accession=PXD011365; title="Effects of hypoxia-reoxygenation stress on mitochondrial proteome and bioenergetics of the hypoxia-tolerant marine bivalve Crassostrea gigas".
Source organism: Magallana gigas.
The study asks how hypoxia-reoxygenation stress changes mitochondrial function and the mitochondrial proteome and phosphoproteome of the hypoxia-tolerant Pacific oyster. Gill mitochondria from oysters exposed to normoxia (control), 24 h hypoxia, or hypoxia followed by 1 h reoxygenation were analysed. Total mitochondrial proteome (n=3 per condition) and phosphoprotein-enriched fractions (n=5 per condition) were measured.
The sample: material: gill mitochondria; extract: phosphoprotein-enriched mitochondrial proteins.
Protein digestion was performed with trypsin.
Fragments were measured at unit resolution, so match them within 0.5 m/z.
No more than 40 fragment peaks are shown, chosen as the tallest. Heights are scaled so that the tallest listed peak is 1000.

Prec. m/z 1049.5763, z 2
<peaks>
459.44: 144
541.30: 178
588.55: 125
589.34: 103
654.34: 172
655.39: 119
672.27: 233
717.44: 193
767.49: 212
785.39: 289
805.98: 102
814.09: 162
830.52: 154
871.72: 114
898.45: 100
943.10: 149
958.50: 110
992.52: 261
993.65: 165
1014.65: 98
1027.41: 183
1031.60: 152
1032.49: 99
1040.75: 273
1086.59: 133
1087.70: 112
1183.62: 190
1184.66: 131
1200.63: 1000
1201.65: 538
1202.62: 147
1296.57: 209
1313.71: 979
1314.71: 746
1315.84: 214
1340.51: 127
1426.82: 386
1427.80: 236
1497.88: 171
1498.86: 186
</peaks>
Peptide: ITAADEAIINQQLEELKAK [99%]
Elemental formula: C91H156N24O32
Explained intensity: 74%
Backbone bonds with an ion: 11 of 18
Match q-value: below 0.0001
Observed mass: 2097.138 Da
Fragment matches: y(4) = 459.44, b(7)-H2O = 654.34, b(7) = 672.27, y(6) = 717.44, b(8)-H2O = 767.49, b(8) = 785.39, y(14)++ = 814.09, y(7) = 830.52, y(15)++ = 871.72, b(9) = 898.45, y(8) = 958.50, parent-H2O++ = 1040.75, y(9) = 1086.59, y(9) isotope = 1087.70, y(10)-NH3 = 1183.62, y(10)-NH3 isotope = 1184.66, y(10) = 1200.63, y(10) isotope = 1201.65, y(11) = 1313.71, y(11) isotope = 1314.71, y(12) = 1426.82, y(12) isotope = 1427.80, y(13) = 1497.88, y(13) isotope = 1498.86